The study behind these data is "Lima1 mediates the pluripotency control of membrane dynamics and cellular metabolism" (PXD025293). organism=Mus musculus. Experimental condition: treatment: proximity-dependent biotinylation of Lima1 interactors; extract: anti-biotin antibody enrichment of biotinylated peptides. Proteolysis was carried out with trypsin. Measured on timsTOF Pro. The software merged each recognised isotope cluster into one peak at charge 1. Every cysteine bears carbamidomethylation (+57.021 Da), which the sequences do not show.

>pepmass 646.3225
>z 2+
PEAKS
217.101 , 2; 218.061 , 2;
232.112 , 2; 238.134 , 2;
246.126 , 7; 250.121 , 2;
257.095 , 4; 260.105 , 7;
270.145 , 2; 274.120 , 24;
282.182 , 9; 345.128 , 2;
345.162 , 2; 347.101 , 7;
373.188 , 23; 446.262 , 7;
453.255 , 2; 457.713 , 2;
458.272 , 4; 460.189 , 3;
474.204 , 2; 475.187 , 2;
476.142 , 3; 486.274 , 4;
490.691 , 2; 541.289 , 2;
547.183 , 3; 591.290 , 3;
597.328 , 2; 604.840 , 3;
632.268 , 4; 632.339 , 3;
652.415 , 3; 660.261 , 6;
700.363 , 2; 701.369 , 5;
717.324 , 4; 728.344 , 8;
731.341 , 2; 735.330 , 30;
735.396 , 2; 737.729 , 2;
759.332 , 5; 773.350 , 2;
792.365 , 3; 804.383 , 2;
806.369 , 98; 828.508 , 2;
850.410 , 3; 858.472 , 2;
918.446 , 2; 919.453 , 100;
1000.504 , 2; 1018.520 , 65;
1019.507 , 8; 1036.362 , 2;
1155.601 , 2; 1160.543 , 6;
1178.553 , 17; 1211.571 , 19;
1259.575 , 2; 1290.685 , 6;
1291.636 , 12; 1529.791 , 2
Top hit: LCVIAECGELK [near certain]
Calculated monoisotopic mass: 1290.6312 Da | Precursor error: -0.6 ppm | Intensity explained: 73% | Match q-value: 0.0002 | Stretches of unproven order: E6-C7, G8-K11
Fragment assignments:
ion	m/z
int(CV-CO)	232.112
a2	246.126
int(CV)	260.105
b2	274.120
int(ECG)	347.101
b3	373.188
y4	446.262
int(IAEC)	474.204
int(ECGE)	476.142
b4	486.274
y6-H2O	717.324
y6	735.330
y7	806.369
y8	919.453
y9-H2O	1000.504
y9	1018.520
y10-H2O	1160.543
y10	1178.553
precursor	1291.636